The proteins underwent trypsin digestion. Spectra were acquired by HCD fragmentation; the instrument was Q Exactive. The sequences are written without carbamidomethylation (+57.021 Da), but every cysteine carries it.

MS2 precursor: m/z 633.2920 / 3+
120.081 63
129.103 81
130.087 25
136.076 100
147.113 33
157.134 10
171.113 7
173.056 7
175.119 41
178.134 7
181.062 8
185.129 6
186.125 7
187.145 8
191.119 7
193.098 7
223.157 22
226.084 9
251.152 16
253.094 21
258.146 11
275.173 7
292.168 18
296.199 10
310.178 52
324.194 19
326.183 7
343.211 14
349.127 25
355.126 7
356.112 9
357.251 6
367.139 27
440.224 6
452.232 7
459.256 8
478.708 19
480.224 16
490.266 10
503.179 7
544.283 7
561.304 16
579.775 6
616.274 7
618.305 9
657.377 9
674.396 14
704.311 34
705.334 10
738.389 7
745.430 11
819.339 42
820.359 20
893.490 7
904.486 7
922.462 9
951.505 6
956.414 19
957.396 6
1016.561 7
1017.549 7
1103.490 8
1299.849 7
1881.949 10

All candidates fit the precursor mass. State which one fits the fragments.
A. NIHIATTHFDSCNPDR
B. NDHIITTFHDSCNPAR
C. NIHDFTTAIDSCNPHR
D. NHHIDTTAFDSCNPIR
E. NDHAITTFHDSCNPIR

NDHIITTFHDSCNPAR (B).

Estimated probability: 99%
Fragment matches: y1 at 175.119, y3 at 343.211, y6 at 704.311, y7 at 819.339, y8 at 956.414, y8++ at 478.708, y9 at 1103.490, b3 at 367.139, b4 at 480.224, y3-NH3 at 326.183, y4-NH3 at 440.224, b3-H2O at 349.127, a4 at 452.232, immonium F at 120.081